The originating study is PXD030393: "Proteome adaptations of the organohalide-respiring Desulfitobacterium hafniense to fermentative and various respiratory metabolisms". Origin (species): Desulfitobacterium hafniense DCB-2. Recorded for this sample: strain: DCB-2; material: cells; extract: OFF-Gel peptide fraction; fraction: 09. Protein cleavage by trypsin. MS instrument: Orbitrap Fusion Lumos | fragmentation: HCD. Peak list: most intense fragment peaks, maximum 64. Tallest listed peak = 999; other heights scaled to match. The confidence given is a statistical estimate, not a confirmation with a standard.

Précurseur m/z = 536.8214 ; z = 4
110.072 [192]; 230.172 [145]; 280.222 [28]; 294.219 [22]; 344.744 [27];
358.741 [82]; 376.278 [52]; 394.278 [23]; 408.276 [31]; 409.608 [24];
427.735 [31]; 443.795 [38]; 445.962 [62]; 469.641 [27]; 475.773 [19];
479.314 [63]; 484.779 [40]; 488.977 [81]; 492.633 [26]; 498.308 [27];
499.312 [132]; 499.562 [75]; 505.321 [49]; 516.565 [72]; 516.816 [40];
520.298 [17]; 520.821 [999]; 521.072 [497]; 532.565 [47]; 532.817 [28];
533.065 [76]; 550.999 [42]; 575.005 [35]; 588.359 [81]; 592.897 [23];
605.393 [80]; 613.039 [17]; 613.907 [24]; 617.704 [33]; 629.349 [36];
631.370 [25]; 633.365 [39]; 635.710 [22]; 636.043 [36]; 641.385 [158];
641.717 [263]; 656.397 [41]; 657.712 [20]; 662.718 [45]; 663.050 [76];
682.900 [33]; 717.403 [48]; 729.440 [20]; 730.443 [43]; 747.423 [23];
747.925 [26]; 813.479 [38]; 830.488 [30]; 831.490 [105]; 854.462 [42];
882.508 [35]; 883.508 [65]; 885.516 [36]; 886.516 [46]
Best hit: [+229.1629]-K[+229.1629]EVAALRHEM[+15.9949]EK[+229.1629], 99%
Modifications: a TMT 6/10/11-plex tag on the N-terminus, a TMT 6/10/11-plex tag on K1, oxidation on M10 and a TMT 6/10/11-plex tag on K12 | Calculated monoisotopic mass: 2143.2392 Da | Precursor error: +8.1 ppm | Share of listed intensity explained: 54% | Taxon: Desulfitobacterium hafniense | Observed mass: 2143.256 Da | Order taken from the database: L6-R7, H8-E9
Peak assignments: imm H = 110.072 | intact tag = 230.172 | b1++ = 294.219 | b2++ = 358.741 | y1+ = 376.278 | b3++ = 408.276 | b7+++ = 409.608 | b4++ = 443.795 | b5++ = 479.314 | b9+++ = 498.308 | y2+ = 505.321 | parent-CH4SO++++ = 520.821 | parent-CH4SO++++ 13C = 521.072 | parent-NH3++++ = 532.565 | parent-NH3++++ 13C = 532.817 | y3-CH4SO+ = 588.359 | b7-NH3++ = 605.393 | b7++ = 613.907 | y4-CH4SO+ = 717.403 | y5-CH4SO+ = 854.462